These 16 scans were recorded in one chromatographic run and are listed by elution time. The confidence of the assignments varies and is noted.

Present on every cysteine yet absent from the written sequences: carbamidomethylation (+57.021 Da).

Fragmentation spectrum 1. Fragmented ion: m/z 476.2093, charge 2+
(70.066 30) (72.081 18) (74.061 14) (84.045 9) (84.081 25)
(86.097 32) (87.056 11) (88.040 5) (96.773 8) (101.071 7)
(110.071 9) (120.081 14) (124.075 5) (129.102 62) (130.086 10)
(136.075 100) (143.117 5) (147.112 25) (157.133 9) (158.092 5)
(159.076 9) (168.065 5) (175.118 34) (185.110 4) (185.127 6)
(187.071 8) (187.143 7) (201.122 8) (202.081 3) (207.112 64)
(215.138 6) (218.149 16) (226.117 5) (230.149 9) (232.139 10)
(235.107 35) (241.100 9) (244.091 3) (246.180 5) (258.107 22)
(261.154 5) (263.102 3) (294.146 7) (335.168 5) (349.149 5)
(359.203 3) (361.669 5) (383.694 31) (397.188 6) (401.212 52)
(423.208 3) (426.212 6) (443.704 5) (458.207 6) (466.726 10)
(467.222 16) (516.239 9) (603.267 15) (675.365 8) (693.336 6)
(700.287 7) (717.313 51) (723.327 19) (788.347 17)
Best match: YANSDPER (fairly high)
Labelled peaks:
- 136.075: imm(Y)
- 207.112: a2
- 401.212: y3
- 717.313: y6
- 235.107: b2
- 175.118: y1
- 70.066: imm(P)
- 788.347: y7
- 603.267: y5
- 87.056: imm(N)
- 84.045: imm(E-H2O)
- 516.239: y4
- 700.287: y6-NH3
- 349.149: b3
- 88.040: imm(D)
- 158.092: y1-NH3
- 202.081: int. NS

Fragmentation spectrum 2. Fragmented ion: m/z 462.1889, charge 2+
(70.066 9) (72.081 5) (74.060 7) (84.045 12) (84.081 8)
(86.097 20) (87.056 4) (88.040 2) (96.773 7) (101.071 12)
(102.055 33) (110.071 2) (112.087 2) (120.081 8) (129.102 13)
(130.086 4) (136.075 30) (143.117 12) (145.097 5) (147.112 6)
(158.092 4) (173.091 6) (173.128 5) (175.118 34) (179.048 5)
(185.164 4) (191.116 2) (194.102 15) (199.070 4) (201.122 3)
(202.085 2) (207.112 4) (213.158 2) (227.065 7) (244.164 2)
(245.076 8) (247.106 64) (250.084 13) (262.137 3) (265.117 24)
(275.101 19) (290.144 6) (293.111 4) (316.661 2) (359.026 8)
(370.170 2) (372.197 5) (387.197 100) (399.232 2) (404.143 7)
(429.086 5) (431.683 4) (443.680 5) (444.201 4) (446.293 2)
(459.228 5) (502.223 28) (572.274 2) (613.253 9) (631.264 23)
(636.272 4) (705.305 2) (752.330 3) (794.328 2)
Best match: EYEDPDR (high)
Labelled peaks:
- 387.197: y3
- 175.118: y1
- 102.055: a1
- 136.075: imm(Y)
- 502.223: y4
- 265.117: a2
- 631.264: y5
- 275.101: b2-H2O
- 84.045: imm(E-H2O)
- 70.066: imm(P)
- 613.253: y5-H2O
- 245.076: int. ED
- 227.065: int. ED-H2O
- 404.143: b3-H2O
- 290.144: y2
- 158.092: y1-NH3
- 293.111: b2
- 112.087: imm(R-NH3)
- 88.040: imm(D)
- 794.328: y6
- 370.170: y3-NH3

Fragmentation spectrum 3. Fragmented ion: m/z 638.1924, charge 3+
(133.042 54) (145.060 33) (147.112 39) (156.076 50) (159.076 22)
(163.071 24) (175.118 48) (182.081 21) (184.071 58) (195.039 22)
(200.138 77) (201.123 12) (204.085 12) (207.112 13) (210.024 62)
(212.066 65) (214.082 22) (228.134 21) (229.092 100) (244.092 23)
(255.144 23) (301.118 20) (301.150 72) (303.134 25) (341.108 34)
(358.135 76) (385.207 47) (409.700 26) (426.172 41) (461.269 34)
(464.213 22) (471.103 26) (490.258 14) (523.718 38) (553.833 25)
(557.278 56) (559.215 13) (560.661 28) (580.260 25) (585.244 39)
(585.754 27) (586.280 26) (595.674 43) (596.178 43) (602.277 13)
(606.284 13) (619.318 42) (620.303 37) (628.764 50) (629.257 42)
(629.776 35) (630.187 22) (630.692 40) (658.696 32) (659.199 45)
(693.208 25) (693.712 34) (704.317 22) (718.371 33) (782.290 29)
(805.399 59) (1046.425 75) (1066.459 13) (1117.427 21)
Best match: no confident match

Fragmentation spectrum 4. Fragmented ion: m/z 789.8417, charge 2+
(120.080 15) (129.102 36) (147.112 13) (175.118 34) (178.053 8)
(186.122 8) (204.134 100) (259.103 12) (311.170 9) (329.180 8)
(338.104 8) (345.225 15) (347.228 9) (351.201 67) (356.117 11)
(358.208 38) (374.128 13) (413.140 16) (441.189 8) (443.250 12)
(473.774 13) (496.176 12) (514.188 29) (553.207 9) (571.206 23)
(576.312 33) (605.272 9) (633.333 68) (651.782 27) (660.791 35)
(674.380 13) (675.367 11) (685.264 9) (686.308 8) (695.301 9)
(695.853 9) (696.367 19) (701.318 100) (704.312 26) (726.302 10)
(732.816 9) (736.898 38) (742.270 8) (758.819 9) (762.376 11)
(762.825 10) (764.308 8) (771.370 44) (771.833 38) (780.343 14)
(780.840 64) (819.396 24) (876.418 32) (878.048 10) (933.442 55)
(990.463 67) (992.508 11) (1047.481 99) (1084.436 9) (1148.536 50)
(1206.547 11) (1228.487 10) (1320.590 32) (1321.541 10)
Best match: unidentified

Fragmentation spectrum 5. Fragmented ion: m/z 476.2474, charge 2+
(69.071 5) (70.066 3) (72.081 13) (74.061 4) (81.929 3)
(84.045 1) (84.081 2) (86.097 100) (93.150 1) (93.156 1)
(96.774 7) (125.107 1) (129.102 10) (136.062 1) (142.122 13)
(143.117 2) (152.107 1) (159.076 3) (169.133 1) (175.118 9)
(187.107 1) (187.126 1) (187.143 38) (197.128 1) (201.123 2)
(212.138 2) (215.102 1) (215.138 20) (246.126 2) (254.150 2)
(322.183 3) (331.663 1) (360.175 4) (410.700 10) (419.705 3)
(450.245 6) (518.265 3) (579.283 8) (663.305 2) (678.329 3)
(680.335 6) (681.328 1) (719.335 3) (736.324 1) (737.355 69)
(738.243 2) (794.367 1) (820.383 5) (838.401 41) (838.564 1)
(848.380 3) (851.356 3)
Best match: ITGTEQFR (high)
Labelled peaks:
- 86.097: imm(L/I)
- 737.355: y6
- 838.401: y7
- 187.143: a2
- 215.138: b2
- 410.700: y7-H2O²⁺
- 175.118: y1
- 579.283: y4
- 680.335: y5
- 450.245: y3
- 74.061: imm(T)
- 360.175: y6-H2O²⁺
- 419.705: y7²⁺
- 159.076: int. TG
- 322.183: y2
- 254.150: b3-H2O
- 663.305: y5-NH3
- 331.663: y5-H2O²⁺
- 197.128: b2-H2O
- 84.045: imm(E-H2O)

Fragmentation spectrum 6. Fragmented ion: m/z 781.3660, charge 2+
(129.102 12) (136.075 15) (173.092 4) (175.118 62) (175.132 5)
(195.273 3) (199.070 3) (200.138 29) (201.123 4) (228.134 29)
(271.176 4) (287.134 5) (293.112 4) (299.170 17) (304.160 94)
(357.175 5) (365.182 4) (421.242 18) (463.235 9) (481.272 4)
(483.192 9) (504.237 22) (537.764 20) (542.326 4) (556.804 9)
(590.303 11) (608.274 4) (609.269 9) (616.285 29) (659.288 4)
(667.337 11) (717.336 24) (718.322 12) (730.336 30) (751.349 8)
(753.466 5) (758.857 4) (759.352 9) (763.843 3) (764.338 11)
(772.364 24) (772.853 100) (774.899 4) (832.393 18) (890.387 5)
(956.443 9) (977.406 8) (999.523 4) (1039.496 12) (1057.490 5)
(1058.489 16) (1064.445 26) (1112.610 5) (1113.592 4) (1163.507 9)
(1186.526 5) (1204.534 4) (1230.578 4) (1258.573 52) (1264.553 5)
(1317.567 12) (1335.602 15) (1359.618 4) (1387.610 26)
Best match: NLMETSRPEAEER (high)
Labelled peaks:
- 772.853: prec-NH3²⁺
- 304.160: y2
- 175.118: y1
- 1258.573: b11
- 730.336: y6
- 200.138: a2
- 228.134: b2
- 1387.610: b12
- 772.364: prec-H2O²⁺
- 504.237: y4
- 537.764: y9²⁺
- 832.393: b7
- 1058.489: b9
- 1317.567: y11-NH3
- 956.443: y8-NH3
- 1057.490: y9-NH3
- 1186.526: y10-NH3
- 287.134: y2-NH3
- 1230.578: a11
- 659.288: y11-NH3²⁺
- 1359.618: a12

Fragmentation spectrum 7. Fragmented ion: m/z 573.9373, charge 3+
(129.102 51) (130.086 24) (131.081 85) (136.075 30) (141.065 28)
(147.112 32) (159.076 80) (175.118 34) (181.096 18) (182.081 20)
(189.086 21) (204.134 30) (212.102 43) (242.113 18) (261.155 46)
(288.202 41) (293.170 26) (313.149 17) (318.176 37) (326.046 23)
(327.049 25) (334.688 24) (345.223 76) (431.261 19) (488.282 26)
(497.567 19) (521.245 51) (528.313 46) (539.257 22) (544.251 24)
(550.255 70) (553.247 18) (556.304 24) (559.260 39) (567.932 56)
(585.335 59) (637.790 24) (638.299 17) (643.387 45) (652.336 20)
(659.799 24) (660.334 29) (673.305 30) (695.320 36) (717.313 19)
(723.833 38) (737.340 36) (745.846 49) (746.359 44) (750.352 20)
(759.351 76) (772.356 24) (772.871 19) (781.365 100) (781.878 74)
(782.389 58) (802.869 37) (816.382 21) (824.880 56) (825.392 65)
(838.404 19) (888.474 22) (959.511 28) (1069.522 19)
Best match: unassigned

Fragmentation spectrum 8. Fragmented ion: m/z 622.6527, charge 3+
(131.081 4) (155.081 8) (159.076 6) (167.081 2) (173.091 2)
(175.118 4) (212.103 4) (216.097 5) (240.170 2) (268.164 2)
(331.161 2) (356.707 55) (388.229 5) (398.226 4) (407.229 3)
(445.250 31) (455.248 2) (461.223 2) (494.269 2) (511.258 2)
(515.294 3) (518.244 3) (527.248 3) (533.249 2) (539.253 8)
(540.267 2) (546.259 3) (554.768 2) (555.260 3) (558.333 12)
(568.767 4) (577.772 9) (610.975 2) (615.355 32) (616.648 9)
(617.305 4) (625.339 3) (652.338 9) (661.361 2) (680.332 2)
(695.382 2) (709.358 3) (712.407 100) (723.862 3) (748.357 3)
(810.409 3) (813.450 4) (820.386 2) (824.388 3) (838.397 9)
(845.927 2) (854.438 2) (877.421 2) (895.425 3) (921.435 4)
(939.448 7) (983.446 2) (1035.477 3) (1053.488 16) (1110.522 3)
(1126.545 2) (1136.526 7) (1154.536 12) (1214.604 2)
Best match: no reliable match

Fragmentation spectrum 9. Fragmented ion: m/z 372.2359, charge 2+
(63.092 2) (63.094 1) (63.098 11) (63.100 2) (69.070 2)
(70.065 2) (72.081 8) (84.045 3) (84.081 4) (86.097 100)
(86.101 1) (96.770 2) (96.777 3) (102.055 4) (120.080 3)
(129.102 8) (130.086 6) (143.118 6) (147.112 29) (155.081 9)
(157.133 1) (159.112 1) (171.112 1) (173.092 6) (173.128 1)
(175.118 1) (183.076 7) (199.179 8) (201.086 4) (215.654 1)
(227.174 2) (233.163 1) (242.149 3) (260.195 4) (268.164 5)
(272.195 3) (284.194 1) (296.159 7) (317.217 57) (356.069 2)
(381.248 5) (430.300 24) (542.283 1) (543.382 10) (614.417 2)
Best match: EALIGIK (fairly high)
Labelled peaks:
- 86.097: imm(L/I)
- 317.217: y3
- 147.112: y1
- 430.300: y4
- 543.382: y5
- 199.179: int. LI-CO
- 129.102: y1-H2O
- 296.159: b3-H2O
- 183.076: b2-H2O
- 143.118: int. IG-CO
- 173.092: a2
- 130.086: y1-NH3
- 84.081: imm(K-NH3)
- 102.055: a1
- 260.195: y2
- 201.086: b2
- 272.195: y5²⁺
- 84.045: imm(E-H2O)
- 614.417: y6
- 227.174: int. LI
- 284.194: int. LIG
- 171.112: int. IG
- 215.654: y4²⁺

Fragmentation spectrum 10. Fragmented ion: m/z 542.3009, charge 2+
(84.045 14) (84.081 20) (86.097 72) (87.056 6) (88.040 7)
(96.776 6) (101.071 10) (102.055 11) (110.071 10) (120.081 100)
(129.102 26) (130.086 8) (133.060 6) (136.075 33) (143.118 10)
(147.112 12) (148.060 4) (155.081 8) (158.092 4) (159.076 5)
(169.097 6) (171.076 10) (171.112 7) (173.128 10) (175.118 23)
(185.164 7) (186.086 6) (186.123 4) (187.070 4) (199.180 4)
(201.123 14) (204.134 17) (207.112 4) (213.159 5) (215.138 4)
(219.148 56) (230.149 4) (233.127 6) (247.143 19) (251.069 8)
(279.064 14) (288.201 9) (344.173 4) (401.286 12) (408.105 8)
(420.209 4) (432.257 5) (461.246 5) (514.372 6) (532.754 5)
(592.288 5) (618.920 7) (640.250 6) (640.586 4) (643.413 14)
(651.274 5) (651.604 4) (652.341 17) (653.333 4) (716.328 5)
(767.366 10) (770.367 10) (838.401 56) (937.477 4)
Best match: no reliable match

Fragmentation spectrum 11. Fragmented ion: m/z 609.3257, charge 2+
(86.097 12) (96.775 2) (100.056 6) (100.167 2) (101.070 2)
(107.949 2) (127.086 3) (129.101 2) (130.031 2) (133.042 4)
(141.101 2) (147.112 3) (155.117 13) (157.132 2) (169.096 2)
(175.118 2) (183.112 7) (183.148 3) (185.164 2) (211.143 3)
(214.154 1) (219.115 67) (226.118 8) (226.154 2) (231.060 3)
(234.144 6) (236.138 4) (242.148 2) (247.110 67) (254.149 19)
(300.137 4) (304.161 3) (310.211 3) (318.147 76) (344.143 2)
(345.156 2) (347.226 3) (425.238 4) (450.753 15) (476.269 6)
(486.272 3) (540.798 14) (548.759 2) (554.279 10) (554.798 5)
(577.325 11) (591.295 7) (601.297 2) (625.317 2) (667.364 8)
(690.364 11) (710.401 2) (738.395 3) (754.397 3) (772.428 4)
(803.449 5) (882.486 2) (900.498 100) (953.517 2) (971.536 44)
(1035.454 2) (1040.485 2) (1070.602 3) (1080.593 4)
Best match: MVSPIVDEISK (high)
Labelled peaks:
- 900.498: y8
- 318.147: b3
- 450.753: y8²⁺
- 86.097: imm(L/I)
- 690.364: y6
- 554.279: int. PIVDE
- 667.364: int. PIVDEI
- 591.295: y5
- 476.269: y4
- 234.144: y2
- 803.449: y7
- 300.137: b3-H2O
- 425.238: int. PIVD
- 310.211: int. PIV
- 147.112: y1
- 211.143: int. PI
- 183.148: int. PI-CO
- 347.226: y3
- 882.486: y8-H2O
- 344.143: int. VDE
- 129.101: y1-H2O

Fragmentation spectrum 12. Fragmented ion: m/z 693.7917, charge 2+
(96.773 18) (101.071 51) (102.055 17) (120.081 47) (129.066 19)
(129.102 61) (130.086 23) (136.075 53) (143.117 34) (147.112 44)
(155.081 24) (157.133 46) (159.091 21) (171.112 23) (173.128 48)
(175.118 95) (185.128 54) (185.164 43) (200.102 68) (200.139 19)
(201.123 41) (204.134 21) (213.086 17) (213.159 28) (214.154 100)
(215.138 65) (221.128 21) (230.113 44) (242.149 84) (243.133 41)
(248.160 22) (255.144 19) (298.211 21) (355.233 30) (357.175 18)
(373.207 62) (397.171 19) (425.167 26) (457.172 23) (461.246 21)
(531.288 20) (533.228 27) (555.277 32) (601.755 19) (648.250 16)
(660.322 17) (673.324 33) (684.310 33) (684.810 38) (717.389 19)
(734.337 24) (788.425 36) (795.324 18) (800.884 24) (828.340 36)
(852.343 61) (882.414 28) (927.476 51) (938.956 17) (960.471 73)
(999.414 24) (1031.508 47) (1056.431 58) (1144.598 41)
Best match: GAAMGFGFDGDADR (high)
Labelled peaks:
- 175.118: y1
- 200.102: b3
- 852.343: y8
- 1056.431: y10
- 101.071: a2
- 120.081: imm(F)
- 533.228: y5
- 999.414: y9
- 129.066: b2
- 795.324: y7
- 648.250: y6

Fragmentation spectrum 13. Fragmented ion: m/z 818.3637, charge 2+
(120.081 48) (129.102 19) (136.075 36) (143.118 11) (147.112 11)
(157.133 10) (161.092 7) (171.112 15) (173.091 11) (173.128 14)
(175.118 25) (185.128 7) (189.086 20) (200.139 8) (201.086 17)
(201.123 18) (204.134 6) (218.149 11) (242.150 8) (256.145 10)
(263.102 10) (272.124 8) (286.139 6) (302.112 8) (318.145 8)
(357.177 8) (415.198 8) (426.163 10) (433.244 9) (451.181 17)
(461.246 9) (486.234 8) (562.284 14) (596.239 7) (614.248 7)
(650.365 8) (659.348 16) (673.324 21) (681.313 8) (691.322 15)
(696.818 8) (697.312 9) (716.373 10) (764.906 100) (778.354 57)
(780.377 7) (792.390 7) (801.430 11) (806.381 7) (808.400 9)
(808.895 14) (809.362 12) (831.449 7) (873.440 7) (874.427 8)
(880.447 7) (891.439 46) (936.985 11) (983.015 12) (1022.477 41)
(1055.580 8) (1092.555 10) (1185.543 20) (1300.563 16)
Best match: no peptide assigned

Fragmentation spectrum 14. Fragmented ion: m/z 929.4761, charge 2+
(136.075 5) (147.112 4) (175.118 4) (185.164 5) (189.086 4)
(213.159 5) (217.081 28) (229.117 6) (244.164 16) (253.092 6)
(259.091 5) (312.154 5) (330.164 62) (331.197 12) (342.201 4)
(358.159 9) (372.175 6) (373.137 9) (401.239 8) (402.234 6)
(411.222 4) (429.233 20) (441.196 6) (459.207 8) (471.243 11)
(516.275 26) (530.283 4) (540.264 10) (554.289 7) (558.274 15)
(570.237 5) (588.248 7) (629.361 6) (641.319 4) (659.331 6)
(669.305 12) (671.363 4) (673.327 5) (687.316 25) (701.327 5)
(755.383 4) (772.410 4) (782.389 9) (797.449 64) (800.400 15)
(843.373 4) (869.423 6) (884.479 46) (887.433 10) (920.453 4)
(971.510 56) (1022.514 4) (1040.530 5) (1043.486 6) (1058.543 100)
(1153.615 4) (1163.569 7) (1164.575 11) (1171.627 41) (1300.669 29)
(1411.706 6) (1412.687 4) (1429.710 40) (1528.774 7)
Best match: no reliable match

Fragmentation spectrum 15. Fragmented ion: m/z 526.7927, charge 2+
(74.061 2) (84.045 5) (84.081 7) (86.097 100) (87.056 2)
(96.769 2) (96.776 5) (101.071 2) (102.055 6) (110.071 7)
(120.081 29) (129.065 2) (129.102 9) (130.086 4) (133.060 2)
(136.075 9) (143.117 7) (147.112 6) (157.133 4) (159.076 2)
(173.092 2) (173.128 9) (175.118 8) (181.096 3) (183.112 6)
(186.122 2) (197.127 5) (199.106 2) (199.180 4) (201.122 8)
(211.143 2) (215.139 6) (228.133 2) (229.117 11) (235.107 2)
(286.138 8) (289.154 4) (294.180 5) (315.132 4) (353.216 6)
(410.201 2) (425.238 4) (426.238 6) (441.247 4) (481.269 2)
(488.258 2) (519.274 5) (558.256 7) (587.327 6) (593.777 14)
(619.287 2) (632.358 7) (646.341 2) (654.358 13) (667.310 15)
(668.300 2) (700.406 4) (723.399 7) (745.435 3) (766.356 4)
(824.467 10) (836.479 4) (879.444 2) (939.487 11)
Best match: no reliable match

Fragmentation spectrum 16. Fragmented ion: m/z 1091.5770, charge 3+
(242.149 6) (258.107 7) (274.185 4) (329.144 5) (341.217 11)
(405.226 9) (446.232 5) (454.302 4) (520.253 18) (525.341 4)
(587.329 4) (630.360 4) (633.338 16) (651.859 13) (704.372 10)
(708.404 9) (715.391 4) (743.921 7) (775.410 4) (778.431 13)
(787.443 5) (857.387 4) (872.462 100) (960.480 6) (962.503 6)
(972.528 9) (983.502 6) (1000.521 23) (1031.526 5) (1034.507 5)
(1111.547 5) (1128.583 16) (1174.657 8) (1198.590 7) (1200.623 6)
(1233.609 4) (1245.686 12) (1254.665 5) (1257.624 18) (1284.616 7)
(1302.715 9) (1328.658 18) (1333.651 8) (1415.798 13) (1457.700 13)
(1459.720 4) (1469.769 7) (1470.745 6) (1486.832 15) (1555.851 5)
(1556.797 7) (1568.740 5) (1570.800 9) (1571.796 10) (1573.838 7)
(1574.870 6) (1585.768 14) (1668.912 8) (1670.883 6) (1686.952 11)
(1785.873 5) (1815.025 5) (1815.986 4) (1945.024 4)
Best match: none found

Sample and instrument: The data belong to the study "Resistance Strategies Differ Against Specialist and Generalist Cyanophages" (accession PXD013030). Sample details: organism: Synechococcus; treatment: cyanophage infection. The digestion used trypsin. MS/MS on Q Exactive, fragmentation by HCD.